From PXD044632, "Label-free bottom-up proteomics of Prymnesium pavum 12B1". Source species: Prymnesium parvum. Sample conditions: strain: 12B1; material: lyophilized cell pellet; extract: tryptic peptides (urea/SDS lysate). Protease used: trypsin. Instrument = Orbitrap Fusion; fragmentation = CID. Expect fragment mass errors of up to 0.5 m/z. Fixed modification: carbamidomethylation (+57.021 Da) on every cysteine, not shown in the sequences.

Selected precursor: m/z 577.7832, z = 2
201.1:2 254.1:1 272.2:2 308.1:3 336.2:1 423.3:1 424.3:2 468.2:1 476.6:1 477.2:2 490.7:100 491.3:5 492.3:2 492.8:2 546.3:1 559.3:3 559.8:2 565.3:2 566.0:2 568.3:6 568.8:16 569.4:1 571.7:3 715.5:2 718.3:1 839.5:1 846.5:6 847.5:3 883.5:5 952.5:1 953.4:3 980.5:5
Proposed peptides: {"SSPPAFMVYR": "99%"}
PTMs: none; Formula: C53H79N13O14S; Precursor mass error: -6.2 ppm; Cleavages seen: 4 of 9; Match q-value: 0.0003; Protein: Large ribosomal subunit protein mL49 (AB1Y20_014606, A0AB34IEN2); Neutral mass: 1153.552 Da; Order not shown by the fragments: P4-A5, M7-R10
Assignments:
201.1 2 ?
254.1 1 ?
272.2 2 b3
308.1 3 ?
336.2 1 ?
423.3 1 ?
424.3 2 ?
468.2 1 ?
476.6 1 ?
477.2 2 ?
490.7 100 y8++
491.3 5 ?
492.3 2 ?
492.8 2 ?
546.3 1 ?
559.3 3 ?
559.8 2 ?
565.3 2 ?
566.0 2 ?
568.3 6 y4
568.8 16 precursor-H2O++
569.4 1 ?
571.7 3 ?
715.5 2 y5
718.3 1 ?
839.5 1 ?
846.5 6 ?
847.5 3 ?
883.5 5 y7
952.5 1 ?
953.4 3 ?
980.5 5 ?